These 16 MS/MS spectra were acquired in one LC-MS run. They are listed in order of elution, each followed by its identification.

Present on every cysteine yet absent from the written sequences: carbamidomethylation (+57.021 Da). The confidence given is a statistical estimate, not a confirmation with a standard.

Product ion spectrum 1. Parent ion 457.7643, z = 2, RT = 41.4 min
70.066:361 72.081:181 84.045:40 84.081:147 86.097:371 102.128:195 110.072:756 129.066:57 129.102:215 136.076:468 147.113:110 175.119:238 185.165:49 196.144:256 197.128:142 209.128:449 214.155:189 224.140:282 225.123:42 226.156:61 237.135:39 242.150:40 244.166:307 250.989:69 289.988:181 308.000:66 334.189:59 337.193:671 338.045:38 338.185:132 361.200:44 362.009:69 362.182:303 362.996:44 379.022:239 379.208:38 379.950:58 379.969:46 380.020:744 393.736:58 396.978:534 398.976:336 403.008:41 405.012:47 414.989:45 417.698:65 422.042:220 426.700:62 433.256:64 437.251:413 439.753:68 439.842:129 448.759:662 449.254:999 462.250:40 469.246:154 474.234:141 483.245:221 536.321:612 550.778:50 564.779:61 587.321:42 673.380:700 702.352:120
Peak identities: imm(V) at 72.08 | imm(Q-NH3) at 84.05 | imm(L/I) at 86.10 | imm(H) at 110.07 | imm(Y) at 136.08 | y1 at 175.12 | a2 at 214.16 | b2-H2O at 224.14 | b2-NH3 at 225.12 | internal HV at 237.14 | b2 at 242.15 | y5 2+ at 337.19 | y2 at 338.19 | b3-H2O at 361.20 | b3-NH3 at 362.18 | b3 at 379.21 | y6 2+ at 393.74 | y3 at 437.25 | precursor-H2O 2+ at 448.76 | precursor-NH3 2+ at 449.25 | y4 at 536.32 | y5 at 673.38
Plausible peptides: {"QLHVVYR": 0.99}
Modified residues: none
Monoisotopic mass: 913.5134 Da
Share of listed intensity explained: 53%

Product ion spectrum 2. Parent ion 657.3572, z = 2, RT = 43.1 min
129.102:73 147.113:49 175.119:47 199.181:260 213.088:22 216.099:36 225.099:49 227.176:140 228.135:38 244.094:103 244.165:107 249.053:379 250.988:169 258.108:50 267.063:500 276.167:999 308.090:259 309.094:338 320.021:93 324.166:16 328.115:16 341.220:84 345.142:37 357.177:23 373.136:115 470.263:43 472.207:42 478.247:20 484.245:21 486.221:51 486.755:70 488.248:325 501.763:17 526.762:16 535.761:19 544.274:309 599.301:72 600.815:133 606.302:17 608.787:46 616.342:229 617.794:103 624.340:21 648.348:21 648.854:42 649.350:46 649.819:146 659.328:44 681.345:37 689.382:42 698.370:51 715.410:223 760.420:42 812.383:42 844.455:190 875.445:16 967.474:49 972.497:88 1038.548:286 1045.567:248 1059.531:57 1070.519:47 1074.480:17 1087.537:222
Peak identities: y1 at 175.12 | a2 at 199.18 | internal PD at 213.09 | internal NE-CO at 216.10 | b2 at 227.18 | internal LN at 228.14 | internal NE at 244.09 | y2 at 276.17 | b3 at 341.22 | internal LNE at 357.18 | internal NEE at 373.14 | b4 at 470.26 | internal NEEV at 472.21 | y8-H2O 2+ at 478.25 | internal LNEE at 486.22 | y4 at 488.25 | y9-NH3 2+ at 535.76 | y9 2+ at 544.27 | b5 at 599.30 | y10 2+ at 600.82 | y5 at 616.34 | precursor-H2O 2+ at 648.35 | b6-NH3 at 681.35 | b6 at 698.37 | y6 at 715.41 | y7 at 844.46 | b9 at 1038.55 | y9-NH3 at 1070.52 | y9 at 1087.54
Plausible peptides: {"LLNEEVKPDTR": 0.99}
Modified residues: none
Monoisotopic mass: 1312.6987 Da
Share of listed intensity explained: 56%

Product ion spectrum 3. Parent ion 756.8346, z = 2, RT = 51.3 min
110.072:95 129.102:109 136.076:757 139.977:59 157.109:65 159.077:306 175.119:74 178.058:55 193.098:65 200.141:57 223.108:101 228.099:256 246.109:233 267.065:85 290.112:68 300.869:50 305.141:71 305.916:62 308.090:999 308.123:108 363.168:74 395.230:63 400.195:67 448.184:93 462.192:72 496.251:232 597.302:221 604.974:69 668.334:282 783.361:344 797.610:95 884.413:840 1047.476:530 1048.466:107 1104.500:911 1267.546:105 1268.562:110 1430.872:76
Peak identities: imm(Y) at 136.08 | y1-H2O at 157.11 | b2 at 159.08 | y1 at 175.12 | b3-H2O at 228.10 | b3 at 246.11 | internal GSY-H2O at 290.11 | internal GSY at 308.12 | b5-H2O at 448.18 | y4 at 496.25 | y5 at 597.30 | y6 at 668.33 | y7 at 783.36 | y8 at 884.41 | y9 at 1047.48 | y10 at 1104.50
Plausible peptides: {"TGSYGYTDATGTYR": 0.99}
Modified residues: none
Monoisotopic mass: 1511.6529 Da
Share of listed intensity explained: 67%

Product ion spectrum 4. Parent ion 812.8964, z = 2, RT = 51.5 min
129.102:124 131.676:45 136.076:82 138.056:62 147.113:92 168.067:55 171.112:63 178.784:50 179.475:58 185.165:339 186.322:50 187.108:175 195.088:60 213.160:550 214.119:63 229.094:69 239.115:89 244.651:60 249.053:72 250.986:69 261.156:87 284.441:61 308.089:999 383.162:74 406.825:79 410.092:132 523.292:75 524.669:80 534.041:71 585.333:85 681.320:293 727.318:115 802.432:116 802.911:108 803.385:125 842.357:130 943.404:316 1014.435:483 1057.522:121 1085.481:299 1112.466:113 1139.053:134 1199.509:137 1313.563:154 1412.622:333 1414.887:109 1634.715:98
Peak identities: y1-H2O at 129.10 | imm(Y) at 136.08 | y1 at 147.11 | a2 at 185.17 | b2 at 213.16 | internal VN at 214.12 | internal NN at 229.09 | y2 at 261.16 | b5-NH3 at 523.29 | y6 at 727.32 | y7 at 842.36 | y8 at 943.40 | y9 at 1014.44 | y10 at 1085.48 | y11 at 1199.51 | y12 at 1313.56 | y13 at 1412.62
Plausible peptides: {"LVVNNAATDYDTSNK": 0.99}
Modified residues: none
Monoisotopic mass: 1623.7740 Da
Share of listed intensity explained: 48%

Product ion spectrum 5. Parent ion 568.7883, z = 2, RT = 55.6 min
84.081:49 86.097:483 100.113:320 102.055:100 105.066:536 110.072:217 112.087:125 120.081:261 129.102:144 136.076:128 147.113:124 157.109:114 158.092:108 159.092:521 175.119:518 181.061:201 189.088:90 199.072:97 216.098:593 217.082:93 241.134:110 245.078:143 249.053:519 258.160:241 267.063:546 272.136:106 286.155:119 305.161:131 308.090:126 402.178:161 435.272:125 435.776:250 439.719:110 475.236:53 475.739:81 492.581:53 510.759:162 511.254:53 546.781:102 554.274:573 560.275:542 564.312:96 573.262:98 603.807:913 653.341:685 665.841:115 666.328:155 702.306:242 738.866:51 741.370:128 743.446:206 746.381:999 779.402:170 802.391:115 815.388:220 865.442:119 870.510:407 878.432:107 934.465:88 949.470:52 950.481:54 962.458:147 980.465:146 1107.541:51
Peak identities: imm(L/I) at 86.10 | imm(E) at 102.06 | imm(R-NH3) at 112.09 | imm(F) at 120.08 | y1-H2O at 157.11 | y1-NH3 at 158.09 | y1 at 175.12 | b2 at 272.14 | y2-NH3 at 305.16 | y3 at 435.27 | precursor-NH3 2+ at 560.28 | y4 at 564.31 | b5 at 573.26 | b6 at 702.31 | y6-H2O at 746.38 | b7 at 815.39 | y7 at 865.44 | a8 at 934.47 | b8 at 962.46 | y8 at 980.47
Plausible peptides: {"RDTAEELFR": 0.99}
Modified residues: none
Monoisotopic mass: 1135.5622 Da
Share of listed intensity explained: 33%

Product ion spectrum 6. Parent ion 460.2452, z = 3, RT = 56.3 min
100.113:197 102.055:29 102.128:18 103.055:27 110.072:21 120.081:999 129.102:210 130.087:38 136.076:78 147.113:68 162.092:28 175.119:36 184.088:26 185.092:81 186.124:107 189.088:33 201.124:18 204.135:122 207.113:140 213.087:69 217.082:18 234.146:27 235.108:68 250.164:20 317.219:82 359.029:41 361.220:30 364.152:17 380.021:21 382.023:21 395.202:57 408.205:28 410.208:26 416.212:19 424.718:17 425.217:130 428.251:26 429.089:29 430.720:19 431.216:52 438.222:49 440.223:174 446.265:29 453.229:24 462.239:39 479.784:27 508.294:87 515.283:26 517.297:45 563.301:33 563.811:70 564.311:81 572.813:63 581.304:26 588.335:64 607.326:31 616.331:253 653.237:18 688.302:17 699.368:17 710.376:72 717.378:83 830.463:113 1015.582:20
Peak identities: imm(E) at 102.06 | imm(F) at 120.08 | y1-H2O at 129.10 | y1-NH3 at 130.09 | y1 at 147.11 | y2-H2O at 186.12 | internal SE-CO at 189.09 | y2 at 204.14 | a2 at 207.11 | internal SE at 217.08 | b2 at 235.11 | y3 at 317.22 | b3 at 364.15 | y4-H2O at 428.25 | y4 at 446.27 | y9 2+ at 479.78 | y10 2+ at 508.29 | y5 at 517.30 | y11-H2O 2+ at 563.81 | y11-H2O 2+ 13C at 564.31 | y11 2+ at 572.81 | y6 at 588.34 | y12-H2O 2+ at 607.33 | y12 2+ at 616.33 | y7-H2O at 699.37 | y7 at 717.38 | y8 at 830.46 | y10 at 1015.58
Plausible peptides: {"FSEGKLEAAELGK": 0.99}
Modified residues: none
Monoisotopic mass: 1377.7140 Da
Share of listed intensity explained: 65%

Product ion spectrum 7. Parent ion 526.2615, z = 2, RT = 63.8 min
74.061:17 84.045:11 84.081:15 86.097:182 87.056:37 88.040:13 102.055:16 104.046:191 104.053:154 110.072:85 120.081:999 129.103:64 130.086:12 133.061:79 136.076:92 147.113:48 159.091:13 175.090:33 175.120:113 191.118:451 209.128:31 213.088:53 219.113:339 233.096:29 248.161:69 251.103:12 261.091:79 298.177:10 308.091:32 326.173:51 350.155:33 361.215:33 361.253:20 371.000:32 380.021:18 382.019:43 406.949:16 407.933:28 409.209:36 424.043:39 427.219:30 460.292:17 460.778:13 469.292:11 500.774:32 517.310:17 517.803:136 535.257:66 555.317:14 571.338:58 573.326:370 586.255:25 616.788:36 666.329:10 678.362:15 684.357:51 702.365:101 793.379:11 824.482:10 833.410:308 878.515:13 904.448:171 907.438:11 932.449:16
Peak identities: imm(T) at 74.06 | imm(E-H2O) at 84.05 | imm(K-NH3) at 84.08 | imm(L/I) at 86.10 | imm(D) at 88.04 | imm(E) at 102.06 | imm(M) at 104.05 | imm(F) at 120.08 | y1-H2O at 129.10 | y1-NH3 at 130.09 | y1 at 147.11 | a2 at 191.12 | internal PD at 213.09 | b2 at 219.11 | internal ME-CO at 233.10 | y2 at 248.16 | internal ME at 261.09 | internal PDI at 326.17 | b3 at 350.16 | internal PDIT at 427.22 | y5-H2O at 555.32 | y5 at 573.33 | y6-H2O at 684.36 | y6 at 702.37 | y7 at 833.41 | y8 at 904.45
Plausible peptides: {"FAMEPDITK": 0.99}
Modified residues: none
Monoisotopic mass: 1050.5056 Da
Share of listed intensity explained: 71%

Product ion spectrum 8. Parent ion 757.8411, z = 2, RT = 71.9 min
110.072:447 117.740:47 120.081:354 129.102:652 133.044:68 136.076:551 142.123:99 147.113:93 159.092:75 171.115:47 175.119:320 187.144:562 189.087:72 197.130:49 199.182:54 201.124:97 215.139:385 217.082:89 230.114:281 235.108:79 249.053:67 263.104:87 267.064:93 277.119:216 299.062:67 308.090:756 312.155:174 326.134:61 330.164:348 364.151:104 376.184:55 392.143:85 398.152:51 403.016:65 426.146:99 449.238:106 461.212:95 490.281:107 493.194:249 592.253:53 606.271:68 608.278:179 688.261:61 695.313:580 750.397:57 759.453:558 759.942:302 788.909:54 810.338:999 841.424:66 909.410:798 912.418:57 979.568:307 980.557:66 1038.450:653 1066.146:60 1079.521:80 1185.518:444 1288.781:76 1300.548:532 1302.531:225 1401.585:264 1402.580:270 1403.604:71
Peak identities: imm(F) at 120.08 | y1 at 175.12 | a2 at 187.14 | internal TD-CO at 189.09 | b2-H2O at 197.13 | b2 at 215.14 | internal TD at 217.08 | internal SF at 235.11 | internal DF at 263.10 | internal FE at 277.12 | b3-H2O at 312.16 | b3 at 330.16 | internal TDF at 364.15 | internal FEV at 376.18 | internal DFE at 392.14 | y4 at 461.21 | internal TDFE at 493.19 | b5 at 606.27 | y5 at 608.28 | y6 at 695.31 | y7 at 810.34 | y8 at 909.41 | y9 at 1038.45 | y10 at 1185.52 | y11 at 1300.55 | y12 at 1401.59 | y12 13C at 1402.58
Plausible peptides: {"ITDFEVDSFNGDR": 0.99}
Modified residues: none
Monoisotopic mass: 1513.6685 Da
Share of listed intensity explained: 57%

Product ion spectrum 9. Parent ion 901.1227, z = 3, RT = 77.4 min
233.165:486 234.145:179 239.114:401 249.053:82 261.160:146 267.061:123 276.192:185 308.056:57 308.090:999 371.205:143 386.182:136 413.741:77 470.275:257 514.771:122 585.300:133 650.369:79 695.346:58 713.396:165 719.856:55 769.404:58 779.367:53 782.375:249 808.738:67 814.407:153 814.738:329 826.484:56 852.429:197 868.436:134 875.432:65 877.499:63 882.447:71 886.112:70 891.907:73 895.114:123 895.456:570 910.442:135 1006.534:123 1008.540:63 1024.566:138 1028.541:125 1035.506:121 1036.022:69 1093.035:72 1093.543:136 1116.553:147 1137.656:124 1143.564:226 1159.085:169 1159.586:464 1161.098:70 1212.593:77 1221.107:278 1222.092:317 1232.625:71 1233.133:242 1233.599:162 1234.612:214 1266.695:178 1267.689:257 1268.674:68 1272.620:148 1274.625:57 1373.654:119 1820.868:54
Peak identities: a2 at 233.17 | y2 at 234.15 | b2 at 261.16 | y3 at 371.21 | y7 2+ at 413.74 | y4 at 470.28 | y9 2+ at 514.77 | y5 at 585.30 | y6 at 713.40 | b7 at 769.40 | y22 3+ at 814.41 | y22 3+ 13C at 814.74 | y7 at 826.48 | precursor-H2O 3+ at 895.11 | precursor-NH3 3+ at 895.46 | y16 2+ at 910.44 | b10-H2O at 1006.53 | b10 at 1024.57 | y9 at 1028.54 | y18 2+ at 1035.51 | b20 2+ at 1116.55 | b11 at 1137.66 | y10 at 1143.56 | y22-NH3 2+ at 1212.59 | y22 2+ at 1221.11 | b22 2+ at 1234.61 | b12 at 1266.70 | b12 13C at 1267.69 | y11 at 1272.62
Plausible peptides: {"FISGLNHLAALEYEDSDIKDVHSK": 0.99}
Modified residues: none
Monoisotopic mass: 2700.3395 Da
Share of listed intensity explained: 50%

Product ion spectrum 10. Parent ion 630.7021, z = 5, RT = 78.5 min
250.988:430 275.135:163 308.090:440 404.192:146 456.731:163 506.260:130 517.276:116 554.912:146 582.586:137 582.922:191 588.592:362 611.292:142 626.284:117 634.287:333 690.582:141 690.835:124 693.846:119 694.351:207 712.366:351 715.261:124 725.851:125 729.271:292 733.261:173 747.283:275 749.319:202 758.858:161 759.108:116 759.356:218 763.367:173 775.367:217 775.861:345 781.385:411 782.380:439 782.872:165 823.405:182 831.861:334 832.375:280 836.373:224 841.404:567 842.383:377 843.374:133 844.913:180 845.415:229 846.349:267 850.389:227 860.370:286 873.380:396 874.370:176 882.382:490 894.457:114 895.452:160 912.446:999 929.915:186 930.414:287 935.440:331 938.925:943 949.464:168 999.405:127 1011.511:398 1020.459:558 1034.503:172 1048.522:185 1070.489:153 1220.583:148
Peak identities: y8 2+ at 456.73 | y9 2+ at 506.26 | b14 3+ at 554.91 | b15 3+ at 588.59 | b16 3+ at 626.28 | y6-H2O at 694.35 | y6 at 712.37 | y7-H2O at 823.41 | b14 2+ at 831.86 | y7 at 841.40 | b15-H2O 2+ at 873.38 | b15 2+ at 882.38 | y8 at 912.45 | b16-H2O 2+ at 929.92 | b16-NH3 2+ at 930.41 | b16 2+ at 938.93 | y9 at 1011.51 | b17 2+ at 1020.46
Plausible peptides: {"(pyro)-QFHVREEGLHGNCDTLYVVAEEEGHLK": 0.90}
Modified residues: cyclisation to pyroglutamate on the N-terminus
Monoisotopic mass: 3148.4672 Da
Share of listed intensity explained: 41%

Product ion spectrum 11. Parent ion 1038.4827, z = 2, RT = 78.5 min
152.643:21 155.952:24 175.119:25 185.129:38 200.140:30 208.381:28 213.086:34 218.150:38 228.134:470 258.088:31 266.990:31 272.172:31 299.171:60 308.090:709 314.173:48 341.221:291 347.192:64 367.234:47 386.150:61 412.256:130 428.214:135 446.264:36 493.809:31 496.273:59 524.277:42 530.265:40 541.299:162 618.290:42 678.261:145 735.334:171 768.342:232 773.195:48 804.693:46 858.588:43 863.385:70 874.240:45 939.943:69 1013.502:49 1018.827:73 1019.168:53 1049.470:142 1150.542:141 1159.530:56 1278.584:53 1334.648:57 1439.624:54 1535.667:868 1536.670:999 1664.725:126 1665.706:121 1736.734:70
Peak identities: internal LA at 185.13 | a2 at 200.14 | y2 at 218.15 | b2 at 228.13 | internal NLA at 299.17 | internal LAE at 314.17 | b3 at 341.22 | y3 at 347.19 | internal PCQ at 386.15 | b4 at 412.26 | internal NLAE at 428.21 | y4 at 446.26 | b5-NH3 at 524.28 | b5 at 541.30 | y6 at 735.33 | y12 2+ at 768.34 | y7 at 863.39 | y8 at 1049.47 | y9 at 1150.54 | y10 at 1278.58 | y12 at 1535.67 | y12 13C at 1536.67 | y13 at 1664.73
Plausible peptides: {"LNLAEPCQTWQCEVEAK": 0.99}
Modified residues: only the fixed ones
Monoisotopic mass: 2074.9452 Da
Share of listed intensity explained: 68%

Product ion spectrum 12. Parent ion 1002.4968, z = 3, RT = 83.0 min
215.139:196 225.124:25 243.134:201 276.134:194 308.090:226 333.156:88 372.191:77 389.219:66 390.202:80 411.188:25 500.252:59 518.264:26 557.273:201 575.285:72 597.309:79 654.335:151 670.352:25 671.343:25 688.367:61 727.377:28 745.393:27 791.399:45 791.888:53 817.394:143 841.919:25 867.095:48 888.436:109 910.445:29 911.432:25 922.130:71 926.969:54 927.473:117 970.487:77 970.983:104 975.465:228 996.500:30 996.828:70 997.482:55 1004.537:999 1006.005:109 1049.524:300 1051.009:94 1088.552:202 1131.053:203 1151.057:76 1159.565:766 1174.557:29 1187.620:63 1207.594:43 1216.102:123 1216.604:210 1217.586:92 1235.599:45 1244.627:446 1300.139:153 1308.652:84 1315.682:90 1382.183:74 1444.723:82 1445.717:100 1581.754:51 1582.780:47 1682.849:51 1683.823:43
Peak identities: a2 at 215.14 | b2-H2O at 225.12 | b2 at 243.13 | internal FQ at 276.13 | internal FQG at 333.16 | b3-H2O at 372.19 | internal LFQ at 389.22 | b3 at 390.20 | y4 at 500.25 | b4 at 518.26 | b5-H2O at 557.27 | b5 at 575.29 | y5 at 597.31 | y6 at 654.34 | b6-H2O at 670.35 | b6-NH3 at 671.34 | b6 at 688.37 | b7-H2O at 727.38 | b7 at 745.39 | y14 2+ at 791.40 | y7 at 817.39 | y15 2+ at 841.92 | y8 at 888.44 | y17 2+ at 926.97 | y17 2+ 13C at 927.47 | y18 2+ at 970.49 | y18 2+ 13C at 970.98 | y9 at 975.47 | precursor-H2O 3+ at 996.50 | precursor-NH3 3+ at 996.83 | y19-NH3 2+ at 997.48 | y19 2+ at 1006.01 | y20 2+ at 1049.52 | b20-NH3 2+ at 1051.01 | y10 at 1088.55 | y21 2+ at 1131.05 | y22-NH3 2+ at 1151.06 | y22 2+ at 1159.57 | y11 at 1187.62 | y23-NH3 2+ at 1207.59 | y23 2+ at 1216.10 | y23 2+ 13C at 1216.60 | y24-H2O 2+ at 1235.60 | y24 2+ at 1244.63 | y25-NH3 2+ at 1300.14 | y25 2+ at 1308.65 | y12 at 1315.68 | y26 2+ at 1382.18 | y13 at 1444.72 | y13 13C at 1445.72 | y15 at 1682.85
Plausible peptides: {"ELFQGLGYSASGLTHEQVLSAYGPHTSR": 0.99}
Modified residues: none
Monoisotopic mass: 3004.4679 Da
Share of listed intensity explained: 78%

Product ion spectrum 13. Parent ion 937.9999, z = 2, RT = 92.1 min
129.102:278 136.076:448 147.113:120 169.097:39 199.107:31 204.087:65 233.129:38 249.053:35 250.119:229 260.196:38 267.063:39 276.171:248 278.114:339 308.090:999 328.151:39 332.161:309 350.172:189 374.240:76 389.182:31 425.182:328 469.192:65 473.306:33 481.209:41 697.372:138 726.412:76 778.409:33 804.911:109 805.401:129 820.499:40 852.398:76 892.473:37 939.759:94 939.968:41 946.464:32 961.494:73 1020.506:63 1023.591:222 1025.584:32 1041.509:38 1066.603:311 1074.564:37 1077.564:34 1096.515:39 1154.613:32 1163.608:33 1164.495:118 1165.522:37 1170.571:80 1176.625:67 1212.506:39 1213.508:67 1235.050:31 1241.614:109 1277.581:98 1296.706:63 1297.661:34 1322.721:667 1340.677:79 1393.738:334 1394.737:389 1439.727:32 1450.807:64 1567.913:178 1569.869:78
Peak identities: y1-H2O at 129.10 | imm(Y) at 136.08 | y1 at 147.11 | a2 at 250.12 | b2 at 278.11 | b3 at 425.18 | b7 at 852.40 | y9 at 1023.59 | b9 at 1096.52 | y10 at 1154.61 | y12 at 1322.72 | y13 at 1450.81
Plausible peptides: {"NYFKPAMPFYGSLLVK": 0.90}
Modified residues: none
Monoisotopic mass: 1873.9801 Da
Share of listed intensity explained: 34%
Likely co-fragmented peptide: VSYMPTEPGYYIVNLK, charge 2, m/z 937.47; its peaks: y2 at 260.20 | b3 at 350.17 | y3 at 374.24 | y4 at 473.31 | b4 at 481.21 | y12 at 1393.74

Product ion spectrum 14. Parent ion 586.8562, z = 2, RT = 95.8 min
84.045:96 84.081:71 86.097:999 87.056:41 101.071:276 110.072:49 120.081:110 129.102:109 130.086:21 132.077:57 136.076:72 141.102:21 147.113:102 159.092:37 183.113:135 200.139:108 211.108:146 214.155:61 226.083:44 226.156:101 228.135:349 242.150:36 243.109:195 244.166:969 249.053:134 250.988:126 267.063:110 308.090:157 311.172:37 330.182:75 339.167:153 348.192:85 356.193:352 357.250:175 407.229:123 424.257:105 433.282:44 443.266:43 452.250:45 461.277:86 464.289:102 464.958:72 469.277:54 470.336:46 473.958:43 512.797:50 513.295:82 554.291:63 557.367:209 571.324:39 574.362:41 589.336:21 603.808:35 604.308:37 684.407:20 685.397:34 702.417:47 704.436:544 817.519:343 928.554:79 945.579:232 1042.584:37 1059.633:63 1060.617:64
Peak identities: imm(Q-NH3) at 84.05 | imm(K-NH3) at 84.08 | imm(L/I) at 86.10 | imm(N) at 87.06 | imm(Q) at 101.07 | imm(F) at 120.08 | y1-H2O at 129.10 | y1-NH3 at 130.09 | y1 at 147.11 | a2 at 200.14 | b2-NH3 at 211.11 | internal QL-CO at 214.16 | y2-H2O at 226.16 | b2 at 228.14 | internal QL at 242.15 | internal NQ at 243.11 | y2 at 244.17 | internal LFS-H2O at 330.18 | b3-NH3 at 339.17 | internal LFS at 348.19 | b3 at 356.19 | y3 at 357.25 | b4-NH3 at 452.25 | internal LFSL at 461.28 | y8-H2O 2+ at 464.29 | b4 at 469.28 | y4 at 470.34 | y5 at 557.37 | y6 at 704.44 | y7 at 817.52 | y8-NH3 at 928.55 | y8 at 945.58
Plausible peptides: {"LNQLFSLLPK": 0.99}
Modified residues: none
Monoisotopic mass: 1171.6965 Da
Share of listed intensity explained: 76%

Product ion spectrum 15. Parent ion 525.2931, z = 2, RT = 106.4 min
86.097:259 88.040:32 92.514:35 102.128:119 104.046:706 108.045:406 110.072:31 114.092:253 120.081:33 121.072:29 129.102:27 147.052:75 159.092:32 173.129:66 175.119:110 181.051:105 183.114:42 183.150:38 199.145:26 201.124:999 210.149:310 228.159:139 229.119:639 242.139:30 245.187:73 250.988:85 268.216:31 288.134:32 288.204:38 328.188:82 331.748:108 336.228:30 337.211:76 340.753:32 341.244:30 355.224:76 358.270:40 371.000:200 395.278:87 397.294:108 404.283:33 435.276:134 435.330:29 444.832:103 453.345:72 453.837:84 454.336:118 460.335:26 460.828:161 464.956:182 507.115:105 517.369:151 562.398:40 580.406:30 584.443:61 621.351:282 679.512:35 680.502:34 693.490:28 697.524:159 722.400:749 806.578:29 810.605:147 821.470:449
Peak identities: imm(L/I) at 86.10 | a1 at 88.04 | imm(F) at 120.08 | imm(W) at 159.09 | y1 at 175.12 | a2 at 201.12 | b2 at 229.12 | internal TW at 288.13 | y2 at 288.20 | b3 at 328.19 | y3 at 435.28 | y4 at 621.35 | y5 at 722.40 | y6 at 821.47
Plausible peptides: {"DLVTWFIR": 0.99}
Modified residues: none
Monoisotopic mass: 1048.5706 Da
Share of listed intensity explained: 43%

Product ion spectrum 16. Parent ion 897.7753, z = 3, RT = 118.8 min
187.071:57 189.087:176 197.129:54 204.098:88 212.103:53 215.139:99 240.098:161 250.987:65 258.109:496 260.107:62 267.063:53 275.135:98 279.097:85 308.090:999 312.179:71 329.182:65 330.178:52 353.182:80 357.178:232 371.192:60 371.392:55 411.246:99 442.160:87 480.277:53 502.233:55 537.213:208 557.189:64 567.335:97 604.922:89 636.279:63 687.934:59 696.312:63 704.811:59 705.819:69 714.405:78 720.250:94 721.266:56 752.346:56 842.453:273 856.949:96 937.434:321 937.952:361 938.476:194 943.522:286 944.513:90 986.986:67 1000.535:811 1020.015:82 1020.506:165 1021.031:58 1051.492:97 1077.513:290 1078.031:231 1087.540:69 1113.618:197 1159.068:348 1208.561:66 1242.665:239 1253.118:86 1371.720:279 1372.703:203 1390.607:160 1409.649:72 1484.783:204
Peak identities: b2 at 189.09 | b3-H2O at 258.11 | internal YD at 279.10 | y2 at 312.18 | internal IGTG at 329.18 | b4-H2O at 357.18 | y3 at 411.25 | internal YDY at 442.16 | internal DYYD at 557.19 | y5 at 567.34 | y6 at 714.41 | y8 at 842.45 | y16 2+ at 856.95 | y17 2+ at 938.48 | y9 at 943.52 | y10 at 1000.54 | y18 2+ at 1020.02 | y19 2+ at 1077.51 | y11 at 1113.62 | y20 2+ at 1159.07 | y12 at 1242.67 | y13 at 1371.72 | y14 at 1484.78
Plausible peptides: {"TSSVYDYYDILEEIGTGAFGVVHR": 0.90}
Modified residues: none
Monoisotopic mass: 2690.2864 Da
Share of listed intensity explained: 49%

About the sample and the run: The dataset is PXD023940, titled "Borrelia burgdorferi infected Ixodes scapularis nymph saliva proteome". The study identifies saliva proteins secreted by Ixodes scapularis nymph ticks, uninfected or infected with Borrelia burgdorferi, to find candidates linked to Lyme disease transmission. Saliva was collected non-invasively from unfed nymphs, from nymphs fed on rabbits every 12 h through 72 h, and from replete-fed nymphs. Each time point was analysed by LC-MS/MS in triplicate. Recorded for this sample: organism: Ixodes scapularis; material: saliva. Digestion of the proteins employed trypsin. Spectra were acquired on Q Exactive.